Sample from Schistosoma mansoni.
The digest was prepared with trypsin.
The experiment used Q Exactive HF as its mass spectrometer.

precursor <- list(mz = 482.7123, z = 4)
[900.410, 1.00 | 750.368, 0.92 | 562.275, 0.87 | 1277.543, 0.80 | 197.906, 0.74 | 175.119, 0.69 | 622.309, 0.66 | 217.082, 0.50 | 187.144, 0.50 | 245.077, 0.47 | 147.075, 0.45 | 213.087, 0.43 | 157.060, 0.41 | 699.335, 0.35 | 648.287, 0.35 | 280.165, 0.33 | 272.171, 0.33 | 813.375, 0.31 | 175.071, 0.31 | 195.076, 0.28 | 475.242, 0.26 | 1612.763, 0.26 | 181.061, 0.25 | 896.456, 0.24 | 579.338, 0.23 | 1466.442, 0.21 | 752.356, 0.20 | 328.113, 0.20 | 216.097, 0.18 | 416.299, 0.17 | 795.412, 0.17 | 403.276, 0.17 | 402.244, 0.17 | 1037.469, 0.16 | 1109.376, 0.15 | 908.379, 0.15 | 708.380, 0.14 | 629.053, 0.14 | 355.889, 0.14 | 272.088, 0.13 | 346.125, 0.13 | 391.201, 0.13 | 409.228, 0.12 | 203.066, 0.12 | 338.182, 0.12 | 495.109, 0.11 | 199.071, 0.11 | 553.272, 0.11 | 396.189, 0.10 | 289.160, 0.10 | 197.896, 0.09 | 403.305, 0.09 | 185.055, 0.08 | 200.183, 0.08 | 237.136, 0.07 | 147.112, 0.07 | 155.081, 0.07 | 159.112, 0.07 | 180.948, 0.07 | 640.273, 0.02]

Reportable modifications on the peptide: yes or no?
Yes, list carbamidomethylation on C14.

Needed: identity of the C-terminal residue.
Arginine, written R.

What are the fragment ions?
y1	175.119
y2	289.160
y3	402.244
y4	562.275
y5	699.335
y6	813.375
y7	900.410
y8	1037.469
y11 2+	648.287
b2	175.071
y11-H2O	1277.543
b2-H2O	157.060
b3-H2O	272.088
a2	147.075
internal DET-H2O	328.113
internal DET	346.125

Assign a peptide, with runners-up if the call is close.
1) SSDETIGSNHSNHC(+57.02)LNR (secure, 99%)
Another precursor seems to contribute: QADVHTSEGLHPR [z=3] - y2 272.171, y3 409.228, y5 579.338, y6 708.380, y7 795.412, y8 896.456